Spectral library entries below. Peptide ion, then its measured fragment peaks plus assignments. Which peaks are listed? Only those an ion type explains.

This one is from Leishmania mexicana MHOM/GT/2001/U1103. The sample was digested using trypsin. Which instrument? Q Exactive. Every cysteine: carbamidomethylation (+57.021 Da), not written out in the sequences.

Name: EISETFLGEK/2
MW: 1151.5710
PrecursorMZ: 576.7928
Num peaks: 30
84.0451 20 immonium E-18
84.0814 19 immonium K-17
86.0972 87 immonium L/I
102.0554 25 a(1)
120.0811 22 immonium F
129.1022 25 y(1)-18
130.0865 13 y(1)-17
147.1128 23 y(1)
173.1288 3 int(IS-28)
189.0873 14 int(SE-28)
199.0711 8 int(SE-18)
201.1235 4 int(IS)
215.1389 100 a(2)
217.0817 16 int(SE)
221.1281 3 int(TF-28)
225.1234 5 b(2)-18
243.1336 8 b(2)
249.1232 3 int(TF)
258.1449 6 y(2)-18
276.1556 1 y(2)
300.1184 10 int(SET-18)
312.1558 8 b(3)-18
318.1297 6 int(SET)
333.1767 38 y(3)
446.2602 25 y(4)
593.3279 14 y(5)
694.3760 25 y(6)
805.4128 3 y(7)-18
823.4203 5 y(7)
910.4500 33 y(8)
Estimated confidence: 99%